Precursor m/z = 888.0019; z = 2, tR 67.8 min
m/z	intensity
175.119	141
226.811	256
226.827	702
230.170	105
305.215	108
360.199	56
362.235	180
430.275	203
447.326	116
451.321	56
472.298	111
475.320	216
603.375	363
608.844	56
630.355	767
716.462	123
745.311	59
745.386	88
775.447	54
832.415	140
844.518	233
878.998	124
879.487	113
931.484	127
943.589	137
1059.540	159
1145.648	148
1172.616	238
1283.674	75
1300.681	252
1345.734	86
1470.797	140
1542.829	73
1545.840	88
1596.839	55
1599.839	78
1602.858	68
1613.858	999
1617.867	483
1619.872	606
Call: [+304.2071]-GIQLQVSDAELAAR
Probability correct: 99%
Modifications: a TMTpro tag on the N-terminus
Theoretical neutral mass: 1773.9910 Da
Error: -1.0 ppm
Intensity explained: 50%
Bond coverage: 10 of 13
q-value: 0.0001
Precursor neutral mass: 1773.989 Da
Order not shown by the fragments: A9-E10, L11-A13
Annotation: y1 = 175.119; y4 = 430.275; y6 = 630.355; y7 = 745.386; y8 = 832.415; y9 = 931.484; y10 = 1059.540; y11 = 1172.616; y12 = 1300.681; b1 = 362.235; b2 = 475.320; b3 = 603.375; b4 = 716.462; b5 = 844.518; b6 = 943.589; b8 = 1145.648; b10 = 1345.734; a2 = 447.326; prec-H2O^2 = 878.998; prec-NH3^2 = 879.487; tag ion = 305.215

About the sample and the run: Proteins were digested with trypsin. Mass spectrometer used: Orbitrap Fusion Lumos.